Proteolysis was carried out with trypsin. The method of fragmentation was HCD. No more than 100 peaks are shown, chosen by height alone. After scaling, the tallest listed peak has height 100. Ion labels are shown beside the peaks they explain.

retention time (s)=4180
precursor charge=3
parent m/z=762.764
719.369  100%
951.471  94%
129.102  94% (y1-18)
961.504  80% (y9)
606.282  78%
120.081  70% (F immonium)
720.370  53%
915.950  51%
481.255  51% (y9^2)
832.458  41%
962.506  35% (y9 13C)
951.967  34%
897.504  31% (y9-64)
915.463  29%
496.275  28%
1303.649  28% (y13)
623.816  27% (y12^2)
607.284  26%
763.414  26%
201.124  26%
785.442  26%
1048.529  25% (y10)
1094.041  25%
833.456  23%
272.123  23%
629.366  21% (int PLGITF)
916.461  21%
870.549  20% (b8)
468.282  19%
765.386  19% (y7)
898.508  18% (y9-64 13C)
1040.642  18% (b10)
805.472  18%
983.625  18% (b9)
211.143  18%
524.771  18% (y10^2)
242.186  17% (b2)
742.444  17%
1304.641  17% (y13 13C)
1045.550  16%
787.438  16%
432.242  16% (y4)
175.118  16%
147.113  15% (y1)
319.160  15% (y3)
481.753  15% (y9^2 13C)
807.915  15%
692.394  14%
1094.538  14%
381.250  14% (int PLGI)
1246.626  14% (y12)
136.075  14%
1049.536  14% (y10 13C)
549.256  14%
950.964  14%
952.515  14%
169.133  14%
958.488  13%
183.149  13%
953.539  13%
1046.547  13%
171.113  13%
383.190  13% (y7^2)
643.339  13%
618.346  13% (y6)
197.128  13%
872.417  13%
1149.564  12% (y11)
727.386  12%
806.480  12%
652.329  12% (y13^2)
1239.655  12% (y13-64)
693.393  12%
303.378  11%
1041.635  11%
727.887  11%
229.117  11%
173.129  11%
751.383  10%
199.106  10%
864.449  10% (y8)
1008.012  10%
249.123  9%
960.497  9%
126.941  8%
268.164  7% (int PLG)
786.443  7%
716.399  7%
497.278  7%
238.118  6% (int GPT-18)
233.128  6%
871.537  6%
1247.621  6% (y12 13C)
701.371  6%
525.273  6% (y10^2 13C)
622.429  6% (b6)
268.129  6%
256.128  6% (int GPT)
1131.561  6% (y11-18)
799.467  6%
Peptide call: LKPLGITFIGPTSPVM[Oxidation]SVLGDK
Confidence in the match: 99%
Modified residues: oxidation on M16; Calculated monoisotopic mass: 2285.2705 Da; Cleavages seen: 14 of 21